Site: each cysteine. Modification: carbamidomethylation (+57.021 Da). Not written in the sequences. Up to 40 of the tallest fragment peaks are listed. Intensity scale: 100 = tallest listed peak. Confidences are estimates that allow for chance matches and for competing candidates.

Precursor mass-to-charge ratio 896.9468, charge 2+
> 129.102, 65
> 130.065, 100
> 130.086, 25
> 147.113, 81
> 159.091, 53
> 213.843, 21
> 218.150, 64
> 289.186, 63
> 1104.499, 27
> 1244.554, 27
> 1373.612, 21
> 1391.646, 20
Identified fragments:
147.113 → y1 +K
218.150 → y2 +A
289.186 → y3 +A
1104.499 → b10
129.102 → y1-18
130.086 → y1-17
1373.612 → b12-18
159.091 → imm W
Likeliest peptide: RGELSIM[Oxidation]ADDWTIAAK, good
Modified residues: oxidation on M7 | Formula: C77H125N21O26S | Calculated mass: 1791.8825 Da | Mass error: -1.9 ppm | Share of listed intensity explained: 70% | Cleavages seen: 4 of 15 | From protein: Lysine--tRNA ligase (lysS, A0ACD4B866) | Measured neutral mass: 1791.879 Da | Order taken from the database: R1-D10, W11-I13

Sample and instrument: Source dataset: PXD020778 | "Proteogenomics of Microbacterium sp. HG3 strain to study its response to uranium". organism=Microbacterium sp. Proteins were separated by SDS-PAGE, gel bands were excised and digested with trypsin, and peptides were analysed by nanoLC-MS/MS with a 180-min gradient on a Q Exactive HF. Sample conditions: strain: HG3. Digestion: trypsin. Data acquired on Q Exactive HF.